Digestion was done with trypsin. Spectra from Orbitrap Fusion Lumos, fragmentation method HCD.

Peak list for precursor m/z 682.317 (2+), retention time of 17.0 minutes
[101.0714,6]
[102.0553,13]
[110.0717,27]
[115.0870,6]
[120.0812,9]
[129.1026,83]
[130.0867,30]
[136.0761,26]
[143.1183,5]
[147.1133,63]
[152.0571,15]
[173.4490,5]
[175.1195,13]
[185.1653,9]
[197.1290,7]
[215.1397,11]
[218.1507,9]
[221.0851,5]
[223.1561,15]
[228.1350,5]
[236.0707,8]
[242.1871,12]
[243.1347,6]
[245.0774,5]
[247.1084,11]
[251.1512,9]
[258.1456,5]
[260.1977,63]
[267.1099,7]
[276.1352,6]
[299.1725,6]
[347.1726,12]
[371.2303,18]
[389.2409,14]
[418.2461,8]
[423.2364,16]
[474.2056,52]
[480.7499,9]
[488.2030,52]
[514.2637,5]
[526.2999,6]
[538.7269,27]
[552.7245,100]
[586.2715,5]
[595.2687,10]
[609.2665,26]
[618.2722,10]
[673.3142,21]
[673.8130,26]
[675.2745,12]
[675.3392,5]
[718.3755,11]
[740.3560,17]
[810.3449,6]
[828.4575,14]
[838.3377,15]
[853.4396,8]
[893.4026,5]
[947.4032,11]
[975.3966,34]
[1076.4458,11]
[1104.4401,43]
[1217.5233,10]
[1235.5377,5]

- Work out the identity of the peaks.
  y1 at 147.11; y2 at 260.20; y3 at 389.24; y4 at 526.30; y6++ at 423.24; y7++ at 480.75; b5 at 675.27; b6 at 838.34; b7 at 975.40; b7++ at 488.20; b8 at 1104.44; b8++ at 552.72; b9 at 1217.52; b9++ at 609.27; y1-H2O at 129.10; y1-NH3 at 130.09; y2-H2O at 242.19; y3-H2O at 371.23; a2 at 247.11; a6 at 810.34; a7 at 947.40; a8 at 1076.45; precursor-H2O++ at 673.31; int EL-CO at 215.14; int EL at 243.13; int ED at 245.08; int HE at 267.11; int RYHE at 586.27; Q immonium at 101.07; E immonium at 102.06; H immonium at 110.07; Y immonium at 136.08; precursor-H2O++ 13C at 673.81

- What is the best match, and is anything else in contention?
  [Gln->pyro-Glu]-QYEDRYHELK
Confidence: 99%

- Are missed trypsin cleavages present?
  1, namely after R5.

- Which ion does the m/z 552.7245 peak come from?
  What appears at m/z 552.7245 is b8++, namely the first 8 residues (QYEDRYHE), charge 2+.

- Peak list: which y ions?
  y1, y2, y3, y4, y6 and y7.

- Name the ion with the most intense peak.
  m/z 552.7245, ion b8++, the first 8 residues (QYEDRYHE), charge 2+.